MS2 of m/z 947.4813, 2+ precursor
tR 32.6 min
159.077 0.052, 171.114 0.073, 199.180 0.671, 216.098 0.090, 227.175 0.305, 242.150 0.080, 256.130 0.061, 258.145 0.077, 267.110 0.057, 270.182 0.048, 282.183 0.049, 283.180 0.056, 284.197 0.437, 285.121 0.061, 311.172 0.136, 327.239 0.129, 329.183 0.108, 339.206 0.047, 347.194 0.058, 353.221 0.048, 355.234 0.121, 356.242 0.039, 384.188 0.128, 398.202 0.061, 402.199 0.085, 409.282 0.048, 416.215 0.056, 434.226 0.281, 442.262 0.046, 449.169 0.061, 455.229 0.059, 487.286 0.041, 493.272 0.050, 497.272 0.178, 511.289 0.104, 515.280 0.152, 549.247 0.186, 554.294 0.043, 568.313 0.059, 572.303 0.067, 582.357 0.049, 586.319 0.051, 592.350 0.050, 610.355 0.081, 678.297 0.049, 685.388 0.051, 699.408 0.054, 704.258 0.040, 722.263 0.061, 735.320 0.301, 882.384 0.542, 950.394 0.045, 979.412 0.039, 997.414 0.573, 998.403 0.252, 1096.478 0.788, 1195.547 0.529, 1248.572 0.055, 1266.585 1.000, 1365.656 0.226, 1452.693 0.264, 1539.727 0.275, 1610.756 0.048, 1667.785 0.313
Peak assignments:
ion	m/z
y3 +AEK	347.19
y4 +S	434.23
y5 +D	549.25
y6 +E	678.30
y7 +G	735.32
y8 +F	882.38
y9 +D	997.41
y10 +V	1096.48
y11 +V	1195.55
y12 +A	1266.59
y13 +V	1365.66
y14 +S	1452.69
y15 +S	1539.73
y16 +A	1610.76
y17 +G	1667.79
b2 +II	227.18
b3 +G	284.20
b4 +A	355.23
b5 +S	442.26
b8 +SVA	699.41
y2-18	258.15
y3-18	329.18
y4-18	416.22
y9-18	979.41
y12-18	1248.57
b6-18	511.29
b7-18	610.36
a2	199.18
a4	327.24
int(AS)	159.08
int(IG)	171.11
int(GAS)	216.10
int(IGA)	242.15
int(VAV)	270.18
int(DFGE)	449.17
Possible sequences:
1. IIGASSVAVVDFGEDSAEK | very strong, 99%
Modifications: none | Chemical formula: C82H132N20O31 | Intensity explained: 79% | Bond coverage: 15 of 18 | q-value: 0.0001 | Neutral mass: 1892.948 Da | Order taken from the database: A17-K19

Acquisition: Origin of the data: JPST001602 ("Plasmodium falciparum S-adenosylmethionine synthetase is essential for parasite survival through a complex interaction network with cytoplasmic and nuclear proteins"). Experimental condition: organism: Plasmodium falciparum; strain: NF54; extract: streptavidin pull-down of biotinylated proteins; method: nanoLC-MS/MS Orbitrap Exploris 480 DDA positive mode. Protease: trypsin. MS/MS fragmentation: HCD.